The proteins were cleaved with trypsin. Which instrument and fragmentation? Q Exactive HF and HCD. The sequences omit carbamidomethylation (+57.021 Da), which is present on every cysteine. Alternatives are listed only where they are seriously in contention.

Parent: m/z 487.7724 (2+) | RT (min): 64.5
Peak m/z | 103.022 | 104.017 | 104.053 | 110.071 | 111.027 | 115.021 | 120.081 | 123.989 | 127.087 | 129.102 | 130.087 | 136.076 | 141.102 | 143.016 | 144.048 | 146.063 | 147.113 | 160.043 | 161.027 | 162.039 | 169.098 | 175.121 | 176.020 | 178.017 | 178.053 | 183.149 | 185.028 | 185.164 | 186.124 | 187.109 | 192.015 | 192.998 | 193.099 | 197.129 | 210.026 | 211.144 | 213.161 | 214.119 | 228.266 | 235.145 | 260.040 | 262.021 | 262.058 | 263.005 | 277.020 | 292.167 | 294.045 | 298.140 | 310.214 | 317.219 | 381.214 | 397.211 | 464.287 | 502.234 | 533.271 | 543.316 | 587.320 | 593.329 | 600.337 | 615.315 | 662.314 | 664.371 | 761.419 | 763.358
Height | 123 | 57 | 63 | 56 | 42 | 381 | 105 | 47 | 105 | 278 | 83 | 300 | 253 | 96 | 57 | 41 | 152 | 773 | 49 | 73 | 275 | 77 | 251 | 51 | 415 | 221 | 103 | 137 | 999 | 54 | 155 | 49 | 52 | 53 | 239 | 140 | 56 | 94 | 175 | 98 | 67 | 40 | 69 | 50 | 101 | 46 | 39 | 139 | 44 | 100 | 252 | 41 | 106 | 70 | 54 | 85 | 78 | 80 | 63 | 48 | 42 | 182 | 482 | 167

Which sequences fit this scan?
NVPAEFGLK
Confidence: confident

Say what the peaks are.
ion	m/z
F immonium	120.081
y1-18	129.102
y1-17	130.087
y1	147.113
a2	186.124
b2	214.119
int. PAE	298.140
y3	317.219
y7^2+	381.214
int. VPAE	397.211
y4	464.287
int. PAEFG	502.234
y5	593.329
int. PAEFGL	615.315
y6	664.371
y7	761.419

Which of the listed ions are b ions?
b2.

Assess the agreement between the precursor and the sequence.
Using the theoretical m/z of 487.7689, one obtains an error of +7.1 ppm.

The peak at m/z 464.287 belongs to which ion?
The ion observed at m/z 464.287 is y4. It represents the last 4 residues (FGLK), charge 1+.

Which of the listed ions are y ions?
y1, y3, y4, y5, y6 and y7.